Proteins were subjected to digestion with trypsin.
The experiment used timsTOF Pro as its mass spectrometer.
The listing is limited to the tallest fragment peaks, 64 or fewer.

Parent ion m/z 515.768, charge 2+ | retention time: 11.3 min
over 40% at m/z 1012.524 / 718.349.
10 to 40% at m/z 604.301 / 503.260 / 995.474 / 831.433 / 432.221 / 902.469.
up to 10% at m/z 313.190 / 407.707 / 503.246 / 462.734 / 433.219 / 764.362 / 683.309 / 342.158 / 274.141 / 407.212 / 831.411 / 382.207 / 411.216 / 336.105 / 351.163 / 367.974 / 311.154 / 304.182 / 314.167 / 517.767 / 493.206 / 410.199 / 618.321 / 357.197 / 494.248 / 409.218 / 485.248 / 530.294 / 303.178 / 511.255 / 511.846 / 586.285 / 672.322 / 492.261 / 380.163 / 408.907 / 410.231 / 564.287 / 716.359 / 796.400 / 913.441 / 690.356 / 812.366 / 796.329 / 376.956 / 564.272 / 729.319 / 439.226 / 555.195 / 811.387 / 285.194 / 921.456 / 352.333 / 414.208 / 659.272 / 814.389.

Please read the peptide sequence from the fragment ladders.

Precursor m/z 515.768 at 2+ works out to 1029.521 Da neutral mass.

y ladder (C-terminus first), start = water + proton (19.018):
y 303.178: +284.160 = a gap that fits Q + R (order open)
y 432.221: +129.043 = E
y 503.260: +71.039 = A
y 604.301: +101.041 = T
y 718.349: +114.048 = N
y 831.433: +113.084 = L/I
y 902.469: +71.036 = A
Beyond the last y ion, up to the whole peptide (MH+): 128.06 = Q

That gives QALNTAE<gap 284.160>; these steps do not settle the rest. I and L are not distinguished.

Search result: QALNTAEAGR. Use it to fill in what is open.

284.160 = AGR (calculated 284.160)
Whole peptide: calculated 1029.520 Da, measured 1029.521.

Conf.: 99%
What each peak is: 303.178 y3 | 432.221 y4 | 503.260 y5 | 604.301 y6 | 718.349 y7 | 831.433 y8 | 902.469 y9 | 313.190 b3 | 414.208 y4-H2O | 485.248 y5-H2O | 351.163 y7-NH3++ | 407.212 y8-H2O++ | 407.707 y8-NH3++ | 409.218 b4-H2O | 511.255 b5-NH3 | 285.194 a3